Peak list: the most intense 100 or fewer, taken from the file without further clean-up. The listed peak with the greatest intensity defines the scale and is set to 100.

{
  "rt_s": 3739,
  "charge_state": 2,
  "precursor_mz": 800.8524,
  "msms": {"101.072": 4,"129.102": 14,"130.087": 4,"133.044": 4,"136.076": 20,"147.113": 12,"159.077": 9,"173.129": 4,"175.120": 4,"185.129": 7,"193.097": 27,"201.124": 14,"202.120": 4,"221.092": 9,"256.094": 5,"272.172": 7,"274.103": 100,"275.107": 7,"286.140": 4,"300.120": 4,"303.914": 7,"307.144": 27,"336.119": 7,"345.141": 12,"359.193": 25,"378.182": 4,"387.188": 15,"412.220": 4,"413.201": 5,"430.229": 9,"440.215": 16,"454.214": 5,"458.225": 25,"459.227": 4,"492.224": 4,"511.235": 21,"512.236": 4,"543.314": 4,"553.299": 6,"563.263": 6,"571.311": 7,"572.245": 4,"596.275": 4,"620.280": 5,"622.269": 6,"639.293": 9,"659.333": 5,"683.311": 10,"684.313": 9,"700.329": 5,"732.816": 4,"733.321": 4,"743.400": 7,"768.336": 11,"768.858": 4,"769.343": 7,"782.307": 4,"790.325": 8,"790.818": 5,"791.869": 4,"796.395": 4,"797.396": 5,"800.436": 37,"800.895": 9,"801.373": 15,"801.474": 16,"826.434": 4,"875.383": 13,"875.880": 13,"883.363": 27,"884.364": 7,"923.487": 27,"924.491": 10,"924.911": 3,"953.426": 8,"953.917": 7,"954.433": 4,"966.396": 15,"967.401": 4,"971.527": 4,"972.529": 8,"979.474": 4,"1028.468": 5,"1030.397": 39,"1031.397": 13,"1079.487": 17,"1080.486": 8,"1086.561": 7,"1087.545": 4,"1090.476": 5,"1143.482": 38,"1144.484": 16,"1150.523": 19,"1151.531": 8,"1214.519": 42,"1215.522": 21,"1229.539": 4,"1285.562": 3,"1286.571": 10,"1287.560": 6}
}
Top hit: TGDIALM(ox)DEQGFC(cam)K (confident)
Modified residues: oxidation on M7 and carbamidomethylation on C13; Formula: C66H105N17O25S2; Matched intensity: 60%; Bonds covered: 12 of 13; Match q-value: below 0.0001; Species: Mus musculus; Order not shown by the fragments: T1-G2
Explained peaks: 147.113 y_1 +K, 307.144 y_2 +C(cam), 454.214 y_3 +F, 511.235 y_4 +G, 639.293 y_5 +Q, 768.336 y_6 +E, 883.363 y_7 +D, 1030.397 y_8 +M(ox), 1143.482 y_9 +L, 572.245 y_9^2+, 1214.519 y_10 +A, 159.077 b_2 +TG, 274.103 b_3 +D, 387.188 b_4 +I, 458.225 b_5 +A, 571.311 b_6 +L, 1090.476 b_10, 129.102 y_1-H2O, 130.087 y_1-NH3, 622.269 y_5-NH3, 966.396 y_8-CH4SO, 1079.487 y_9-CH4SO, 1150.523 y_10-CH4SO, 256.094 b_3-H2O, 440.215 b_5-H2O, 553.299 b_6-H2O, 700.329 b_7-H2O, 359.193 a_4, 430.229 a_5, 543.314 a_6, 768.858 prec-CH4SO^2+, 185.129 internal-IA, 286.140 internal-GDI, 101.072 Imm-Q, 133.044 Imm-C(cam), 275.107 b_3 isotope, 459.227 b_5 isotope, 512.236 y_4 isotope, 769.343 y_6 isotope, 884.364 y_7 isotope, 967.401 y_8-CH4SO isotope, 1031.397 y_8 isotope, 1080.486 y_9-CH4SO isotope, 1144.484 y_9 isotope, 1151.531 y_10-CH4SO isotope, 1215.522 y_10 isotope
Likely interfering peptide: GYDSAGVGLDGGNDKDWEANAC(cam)K, 3+, precursor 800.35. Ions: 221.092 b_2, 336.119 b_3, 378.182 y_3, 492.224 y_4, 563.263 y_5

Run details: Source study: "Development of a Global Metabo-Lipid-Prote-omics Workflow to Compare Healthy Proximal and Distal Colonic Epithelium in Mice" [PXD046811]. Sample species: Mus musculus. Sample details: genotype: wild type; health: healthy. enzyme=trypsin. Instrument: Q Exactive HF-X; fragmentation: HCD.